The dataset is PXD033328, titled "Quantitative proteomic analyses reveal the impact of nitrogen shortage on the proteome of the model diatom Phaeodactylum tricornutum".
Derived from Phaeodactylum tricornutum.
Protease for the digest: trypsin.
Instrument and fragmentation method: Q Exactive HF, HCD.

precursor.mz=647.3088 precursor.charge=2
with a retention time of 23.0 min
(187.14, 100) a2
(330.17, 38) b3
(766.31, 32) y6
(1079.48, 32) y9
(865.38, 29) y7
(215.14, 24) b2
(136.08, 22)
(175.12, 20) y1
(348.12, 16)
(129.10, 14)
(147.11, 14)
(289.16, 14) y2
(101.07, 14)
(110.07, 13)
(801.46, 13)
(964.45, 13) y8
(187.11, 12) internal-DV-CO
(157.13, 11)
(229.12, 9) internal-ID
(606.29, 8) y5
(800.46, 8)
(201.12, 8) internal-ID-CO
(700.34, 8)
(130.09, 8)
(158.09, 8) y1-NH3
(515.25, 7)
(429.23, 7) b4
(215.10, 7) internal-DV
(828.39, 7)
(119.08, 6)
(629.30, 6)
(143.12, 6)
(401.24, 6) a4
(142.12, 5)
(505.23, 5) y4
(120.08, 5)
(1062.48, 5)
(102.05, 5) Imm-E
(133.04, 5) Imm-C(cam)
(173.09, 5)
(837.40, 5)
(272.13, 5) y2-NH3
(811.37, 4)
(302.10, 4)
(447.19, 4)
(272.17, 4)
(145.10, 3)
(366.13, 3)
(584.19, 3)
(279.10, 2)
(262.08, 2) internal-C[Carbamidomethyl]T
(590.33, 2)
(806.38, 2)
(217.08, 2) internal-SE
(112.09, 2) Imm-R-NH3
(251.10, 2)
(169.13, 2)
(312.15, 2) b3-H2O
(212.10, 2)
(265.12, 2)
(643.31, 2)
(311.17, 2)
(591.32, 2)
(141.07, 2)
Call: TIDVVC[Carbamidomethyl]TSENR (99%)
Mods: carbamidomethylation on C6
Calculated mass: 1292.6031 Da
Species: Phaeodactylum tricornutum